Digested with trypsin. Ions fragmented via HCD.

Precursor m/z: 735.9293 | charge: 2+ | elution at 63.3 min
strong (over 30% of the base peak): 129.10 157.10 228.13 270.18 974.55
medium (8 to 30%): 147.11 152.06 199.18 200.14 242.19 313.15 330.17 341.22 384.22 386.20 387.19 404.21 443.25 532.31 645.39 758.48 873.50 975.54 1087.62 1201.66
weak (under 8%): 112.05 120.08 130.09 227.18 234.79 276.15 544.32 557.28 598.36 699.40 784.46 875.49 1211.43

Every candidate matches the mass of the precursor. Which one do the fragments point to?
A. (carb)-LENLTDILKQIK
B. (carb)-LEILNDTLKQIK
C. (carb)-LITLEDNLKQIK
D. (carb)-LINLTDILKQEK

(carb)-LINLTDILKQEK, candidate D.

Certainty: high, 99%
Annotated peaks:
129.10 → a1
130.09 → y1-17
147.11 → y1
157.10 → b1
199.18 → internal IL-28
200.14 → internal IN-28
227.18 → internal IL
228.13 → internal IN
242.19 → a2
270.18 → b2
276.15 → y2
330.17 → internal LTD
341.22 → internal INL
384.22 → b3
386.20 → y3-18
387.19 → y3-17
404.21 → y3
443.25 → internal LTDI
532.31 → y4
544.32 → y9^2
598.36 → b5
645.39 → y5
758.48 → y6
873.50 → y7
974.55 → y8
1087.62 → y9
1201.66 → y10